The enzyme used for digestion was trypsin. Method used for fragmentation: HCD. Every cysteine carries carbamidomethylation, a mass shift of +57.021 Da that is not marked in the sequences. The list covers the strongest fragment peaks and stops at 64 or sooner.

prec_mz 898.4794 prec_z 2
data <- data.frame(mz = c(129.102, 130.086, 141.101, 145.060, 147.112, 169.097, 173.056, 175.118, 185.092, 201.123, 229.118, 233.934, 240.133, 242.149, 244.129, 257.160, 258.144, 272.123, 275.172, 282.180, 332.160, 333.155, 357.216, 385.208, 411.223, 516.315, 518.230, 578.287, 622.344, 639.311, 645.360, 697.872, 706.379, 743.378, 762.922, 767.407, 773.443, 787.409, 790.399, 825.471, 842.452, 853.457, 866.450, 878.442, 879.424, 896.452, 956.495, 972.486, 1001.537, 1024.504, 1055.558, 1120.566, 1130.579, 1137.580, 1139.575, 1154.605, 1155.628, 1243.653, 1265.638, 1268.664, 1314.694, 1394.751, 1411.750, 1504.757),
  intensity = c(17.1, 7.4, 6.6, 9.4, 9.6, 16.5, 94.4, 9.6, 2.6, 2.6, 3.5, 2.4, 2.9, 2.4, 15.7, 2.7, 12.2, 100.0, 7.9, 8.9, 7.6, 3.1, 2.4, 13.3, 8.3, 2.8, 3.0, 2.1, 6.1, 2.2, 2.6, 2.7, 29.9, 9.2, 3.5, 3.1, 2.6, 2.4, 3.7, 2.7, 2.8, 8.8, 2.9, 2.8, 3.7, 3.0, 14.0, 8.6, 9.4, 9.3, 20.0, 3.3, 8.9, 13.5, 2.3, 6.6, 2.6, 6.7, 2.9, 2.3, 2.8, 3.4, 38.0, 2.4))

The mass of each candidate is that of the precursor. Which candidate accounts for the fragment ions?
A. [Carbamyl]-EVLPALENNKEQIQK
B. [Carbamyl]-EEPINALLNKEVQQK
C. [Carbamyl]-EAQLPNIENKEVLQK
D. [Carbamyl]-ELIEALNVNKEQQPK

Answer: A, [Carbamyl]-EVLPALENNKEQIQK.

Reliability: 99%
Interpreted peaks: 147.112 = y1, 275.172 = y2, 516.315 = y4, 645.360 = y5, 773.443 = y6, 1001.537 = y8, 1130.579 = y9, 1243.653 = y10, 1314.694 = y11, 1411.750 = y12, 706.379 = y12^2, 762.922 = y13^2, 173.056 = b1, 272.123 = b2, 385.208 = b3, 129.102 = y1-H2O, 130.086 = y1-NH3, 257.160 = y2-H2O, 258.144 = y2-NH3, 697.872 = y12-NH3^2, 1504.757 = b13-NH3, 145.060 = a1, 244.129 = a2, 357.216 = a3, 141.101 = internal-PA-CO, 169.097 = internal-PA, 242.149 = internal-QI, 282.180 = internal-LPA, 411.223 = internal-PALE, 639.311 = internal-PALENN